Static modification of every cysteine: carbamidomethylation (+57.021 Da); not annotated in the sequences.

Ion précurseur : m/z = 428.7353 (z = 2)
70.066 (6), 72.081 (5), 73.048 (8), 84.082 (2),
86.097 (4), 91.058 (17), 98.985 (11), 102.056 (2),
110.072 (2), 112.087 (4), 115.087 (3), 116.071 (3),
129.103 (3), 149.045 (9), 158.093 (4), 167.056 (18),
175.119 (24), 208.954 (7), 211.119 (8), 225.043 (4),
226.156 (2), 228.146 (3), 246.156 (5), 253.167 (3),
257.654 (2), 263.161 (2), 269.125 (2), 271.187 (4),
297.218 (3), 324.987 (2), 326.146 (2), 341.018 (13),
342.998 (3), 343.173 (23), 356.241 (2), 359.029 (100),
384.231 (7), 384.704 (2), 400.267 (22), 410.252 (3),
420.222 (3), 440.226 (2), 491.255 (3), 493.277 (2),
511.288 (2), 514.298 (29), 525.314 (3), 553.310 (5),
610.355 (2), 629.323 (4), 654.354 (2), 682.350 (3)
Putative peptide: ARDPIER - very strong
Modifications: none; Elemental formula: C35H61N13O12; Taxon: Frankia alni; Stretches of unproven order: A1-R2
Peak labels: 70.07: Imm-P, 86.10: Imm-L/I, 102.06: Imm-E, 112.09: Imm-R-NH3, 158.09: y1-NH3, 175.12: y1, 211.12: b2-NH3, 228.15: b2, 257.65: y4 2+, 326.15: b3-NH3, 343.17: b3, 384.70: y6-NH3 2+, 420.22: prec-NH3 2+, 440.23: b4, 514.30: y4, 525.31: a5, 553.31: b5, 629.32: y5, 654.35: a6, 682.35: b6

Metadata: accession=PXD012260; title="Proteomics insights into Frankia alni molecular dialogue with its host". This one is from Frankia alni ACN14a. Experimental condition: strain: ACN14a. The peptides result from digestion with trypsin. The peptides were measured on Q Exactive.